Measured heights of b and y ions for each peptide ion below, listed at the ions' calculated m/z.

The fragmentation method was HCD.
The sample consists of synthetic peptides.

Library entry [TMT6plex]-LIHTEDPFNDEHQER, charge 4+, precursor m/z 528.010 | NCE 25
#1 [586.260]=100 "y9(2+)"
#2 [469.761]=74 "b6(2+)"
#3 [706.356]=54 "b10(2+)"
#4 [349.664]=39 "y5(2+)"
#5 [297.202]=37 "b3(2+)"
#6 [456.338]=34 "b2"
#7 [643.773]=34 "y10(2+)"
#8 [285.143]=29 "y4(2+)"
#9 [432.220]=27 "y3"
#10 [569.279]=27 "y4"
#11 [758.819]=27 "y12(2+)"
#12 [347.726]=24 "b4(2+)"
#13 [593.397]=22 "b3"
#14 [518.287]=21 "b7(2+)"
#15 [412.247]=16 "b5(2+)"
#16 [708.295]=16 "y11(2+)"
#17 [770.878]=15 "b11(2+)"
#18 [591.821]=13 "b8(2+)"
#19 [698.322]=11 "y5"
#20 [813.349]=10 "y6"
#21 [175.119]=9 "y1"
#22 [648.843]=9 "b9(2+)"
#23 [927.391]=9 "y7"
#24 [938.514]=9 "b6"
#25 [304.162]=7 "y2"
#26 [407.178]=7 "y6(2+)"
#27 [537.734]=7 "y8(2+)"
#28 [559.941]=7 "b12(3+)"
#29 [464.199]=6 "y7(2+)"
#30 [343.254]=5 "b1"
#31 [391.176]=5 "y9(3+)"
#32 [506.215]=5 "y12(3+)"
#33 [645.641]=5 "b14(3+)"
#34 [602.627]=4 "b13(3+)"
#35 [551.901]=3 "y13(3+)"
#36 [823.488]=3 "b5"
#37 [694.445]=2 "b4"
#38 [1074.460]=2 "y8"
#39 [1171.513]=2 "y9"

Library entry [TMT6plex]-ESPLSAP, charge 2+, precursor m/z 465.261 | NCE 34
#1 [116.071]=100 "y1"
#2 [743.414]=53 "b5"
#3 [446.245]=47 "b2"
#4 [656.382]=28 "b4"
#5 [187.108]=19 "y2"
#6 [814.451]=19 "b6"
#7 [359.213]=17 "b1"
#8 [543.298]=4 "b3"

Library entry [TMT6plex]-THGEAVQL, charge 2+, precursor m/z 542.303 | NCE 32
#1 [363.193]=100 "b5(2+)"
#2 [824.446]=31 "b6"
#3 [725.378]=30 "b5"
#4 [327.674]=26 "b4(2+)"
#5 [412.727]=22 "b6(2+)"
#6 [476.756]=20 "b7(2+)"
#7 [260.160]=11 "y2"
#8 [654.341]=11 "b4"
#9 [468.277]=7 "b2"
#10 [132.102]=3 "y1"
#11 [525.298]=2 "b3"
#12 [331.218]=1 "b1"
#13 [359.229]=1 "y3"
#14 [952.505]=1 "b7"

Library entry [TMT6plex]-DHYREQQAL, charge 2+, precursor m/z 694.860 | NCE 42
#1 [345.197]=100 "b1"
#2 [1044.522]=89 "y8"
#3 [482.256]=67 "b2"
#4 [465.735]=40 "b5(2+)"
#5 [593.794]=34 "b7(2+)"
#6 [529.764]=31 "b6(2+)"
#7 [645.319]=22 "b3"
#8 [132.102]=15 "y1"
#9 [401.214]=12 "b4(2+)"
#10 [907.463]=12 "y7"
#11 [744.400]=11 "y6"
#12 [203.139]=9 "y2"